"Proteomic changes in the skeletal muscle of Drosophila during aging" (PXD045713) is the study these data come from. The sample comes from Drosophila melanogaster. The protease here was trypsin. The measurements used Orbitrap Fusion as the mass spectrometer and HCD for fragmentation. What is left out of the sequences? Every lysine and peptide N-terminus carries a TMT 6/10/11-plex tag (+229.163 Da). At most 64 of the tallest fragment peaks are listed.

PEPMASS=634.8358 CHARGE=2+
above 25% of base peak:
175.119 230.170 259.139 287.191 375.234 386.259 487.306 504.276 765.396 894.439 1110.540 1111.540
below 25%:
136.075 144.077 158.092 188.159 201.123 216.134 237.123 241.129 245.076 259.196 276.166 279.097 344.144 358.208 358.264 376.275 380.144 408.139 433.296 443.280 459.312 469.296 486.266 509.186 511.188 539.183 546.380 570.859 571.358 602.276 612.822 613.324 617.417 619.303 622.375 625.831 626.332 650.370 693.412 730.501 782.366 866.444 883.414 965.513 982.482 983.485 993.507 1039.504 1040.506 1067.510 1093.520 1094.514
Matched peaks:
136.075  imm(Y)
158.092  y1-NH3
175.119  y1
201.123  internal VT
230.170  intact tag
245.076  internal DE
259.139  y2-NH3
259.196  a1
276.166  y2
279.097  internal YD
287.191  b1
344.144  internal DEV
358.208  y3-NH3
358.264  a2
375.234  y3
380.144  internal TYD
386.259  b2
408.139  internal YDE
459.312  a3
469.296  b3-H2O
486.266  y4-H2O
487.306  b3
504.276  y4
509.186  internal TYDE
602.276  y5-NH3
619.303  y5
622.375  a4
625.831  prec-H2O(2+)
626.332  prec-H2O(2+) M+1
650.370  b4
765.396  b5
782.366  y6
866.444  a6
883.414  y7
894.439  b6
965.513  a7
982.482  y8
983.485  y8 M+1
993.507  b7
Plausible peptides:
1. GVTYDEVTR (confidence 0.99)
Theoretical neutral mass: 1267.6611 Da | Bonds covered: 8 of 8 | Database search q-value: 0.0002 | Taxon: Drosophila melanogaster | Observed mass: 1267.657 Da | Order not fixed by the main ion series: none